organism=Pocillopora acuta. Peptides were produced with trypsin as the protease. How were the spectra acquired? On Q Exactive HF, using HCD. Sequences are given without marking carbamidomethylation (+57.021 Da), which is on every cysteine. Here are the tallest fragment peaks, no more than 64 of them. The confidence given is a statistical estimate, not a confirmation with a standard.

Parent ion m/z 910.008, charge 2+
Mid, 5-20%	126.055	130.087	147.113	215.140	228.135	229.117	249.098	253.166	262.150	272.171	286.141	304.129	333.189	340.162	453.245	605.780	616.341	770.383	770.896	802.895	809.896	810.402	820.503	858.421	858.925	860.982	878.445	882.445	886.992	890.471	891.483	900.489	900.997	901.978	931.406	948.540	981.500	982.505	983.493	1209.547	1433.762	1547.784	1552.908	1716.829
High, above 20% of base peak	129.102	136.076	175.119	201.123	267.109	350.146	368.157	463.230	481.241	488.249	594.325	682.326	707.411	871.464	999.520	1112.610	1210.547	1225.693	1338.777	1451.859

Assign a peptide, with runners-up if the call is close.
[Acetyl]-SHTILLIQPSAKPESR [0.99]

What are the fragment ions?
175.119 y1 | 215.140 int TI | 249.098 b2-H2O | 262.150 y2 | 267.109 b2 | 340.162 a3 | 350.146 b3-H2O | 368.157 b3 | 453.245 a4 | 463.230 b4-H2O | 481.241 b4 | 488.249 y4 | 594.325 b5 | 616.341 y5 | 707.411 b6 | 871.464 y8 | 900.997 parent-H2O²⁺ | 982.505 y9-NH3 | 999.520 y9 | 1112.610 y10 | 1225.693 y11 | 1338.777 y12 | 1451.859 y13 | 1552.908 y14

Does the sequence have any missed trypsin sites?
Zero.

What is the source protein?
Enhancer of rudimentary homolog (pdam_00017582, A0A3M6TRH9, Pocillopora damicornis), residues 2 to 17 (shared; other genes: 1).

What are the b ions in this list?
b2, b3, b4, b5 and b6.